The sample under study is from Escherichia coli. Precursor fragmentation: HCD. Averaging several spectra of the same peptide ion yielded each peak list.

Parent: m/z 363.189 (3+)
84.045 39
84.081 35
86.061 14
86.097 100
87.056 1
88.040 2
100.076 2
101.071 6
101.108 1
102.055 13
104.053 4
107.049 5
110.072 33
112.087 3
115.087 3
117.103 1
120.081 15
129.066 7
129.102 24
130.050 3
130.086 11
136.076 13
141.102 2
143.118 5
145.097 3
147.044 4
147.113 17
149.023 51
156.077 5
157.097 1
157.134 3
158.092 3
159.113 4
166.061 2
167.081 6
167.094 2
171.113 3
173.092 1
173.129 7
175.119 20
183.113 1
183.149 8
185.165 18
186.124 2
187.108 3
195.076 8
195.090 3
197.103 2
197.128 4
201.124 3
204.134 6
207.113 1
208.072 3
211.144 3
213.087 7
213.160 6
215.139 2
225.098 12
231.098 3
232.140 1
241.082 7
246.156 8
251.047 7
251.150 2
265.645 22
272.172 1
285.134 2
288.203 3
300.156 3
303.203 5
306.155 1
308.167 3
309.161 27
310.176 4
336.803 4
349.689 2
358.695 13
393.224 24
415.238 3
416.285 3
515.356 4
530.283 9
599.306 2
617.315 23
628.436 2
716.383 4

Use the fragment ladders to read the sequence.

With a charge of 3+, the precursor at m/z 363.189 amounts to 1086.545 Da as a neutral molecule.

y fragments, read from the C-terminus, starting with one water and one proton (19.018):
y1 175.119: +156.101 = R
y2 246.156: +71.037 = A
y3 393.224: +147.068 = F
y4 530.283: +137.059 = H
y5 617.315: +87.032 = S
y6 716.383: +99.068 = V
What is left from the last y ion to MH+: 371.17 = residues not identified by this step

What the steps support is (371.17 Da)VSHFAR; they leave the rest open.

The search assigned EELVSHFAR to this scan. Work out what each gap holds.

371.17 Da is EEL, whose residues add up to 371.169.
Whole peptide: calculated 1086.546 Da, measured 1086.545.

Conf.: almost certain, 99%
Fragment annotation:
m/z 175.119: y1
m/z 246.156: y2
m/z 393.224: y3
m/z 530.283: y4
m/z 265.645: y4++
m/z 617.315: y5
m/z 309.161: y5++
m/z 716.383: y6
m/z 358.695: y6++
m/z 415.238: y7++
m/z 158.092: y1-NH3
m/z 599.306: y5-H2O
m/z 300.156: y5-H2O++
m/z 349.689: y6-H2O++
m/z 241.082: b2-H2O
m/z 102.055: a1
m/z 231.098: a2
m/z 159.113: internal-VS-CO
m/z 185.165: internal-LV-CO
m/z 187.108: internal-VS
m/z 197.103: internal-SH-CO
m/z 213.160: internal-LV
m/z 225.098: internal-SH
m/z 285.134: internal-HF
m/z 84.045: Imm-E-H2O
m/z 86.097: Imm-L/I
m/z 110.072: Imm-H
m/z 112.087: Imm-R-NH3
m/z 120.081: Imm-F